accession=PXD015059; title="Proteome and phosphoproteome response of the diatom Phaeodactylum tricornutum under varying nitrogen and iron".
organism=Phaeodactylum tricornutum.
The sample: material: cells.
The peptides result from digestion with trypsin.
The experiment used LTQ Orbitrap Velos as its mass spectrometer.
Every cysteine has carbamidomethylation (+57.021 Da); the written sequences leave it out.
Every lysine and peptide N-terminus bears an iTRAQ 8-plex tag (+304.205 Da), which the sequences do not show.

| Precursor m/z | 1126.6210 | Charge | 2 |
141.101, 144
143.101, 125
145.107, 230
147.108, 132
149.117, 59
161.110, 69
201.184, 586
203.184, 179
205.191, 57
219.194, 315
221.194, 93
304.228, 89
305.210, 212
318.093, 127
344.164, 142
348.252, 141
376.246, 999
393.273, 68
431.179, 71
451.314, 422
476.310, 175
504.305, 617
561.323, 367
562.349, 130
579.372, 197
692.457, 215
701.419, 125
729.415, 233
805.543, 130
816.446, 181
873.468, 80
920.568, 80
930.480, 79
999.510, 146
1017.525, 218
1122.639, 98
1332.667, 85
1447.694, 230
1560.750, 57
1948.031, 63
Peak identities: {"451.314": "y1", "579.372": "y2", "692.457": "y3", "805.543": "y4", "920.568": "y5", "1122.639": "y7", "376.246": "b1", "504.305": "b2", "561.323": "b3", "729.415": "b5", "816.446": "b6", "873.468": "b7", "930.480": "b8", "1017.525": "b9", "1332.667": "b12", "1447.694": "b13", "1560.750": "b14", "562.349": "y2-NH3", "999.510": "b9-H2O", "348.252": "a1", "476.310": "a2", "701.419": "a5", "318.093": "int SDD", "305.210": "intact tag"}
Rank 1: AQGPASGGSISDDLLQK
Reliability: almost certain, 99%
PTMs: only the fixed ones
Elemental formula: C82[13C]14H162N26[15N]2O33
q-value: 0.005
Protein: Demethylmenaquinone methyltransferase (PTTT1_LOCUS46377, A0A8J9T519)
Location: 23-39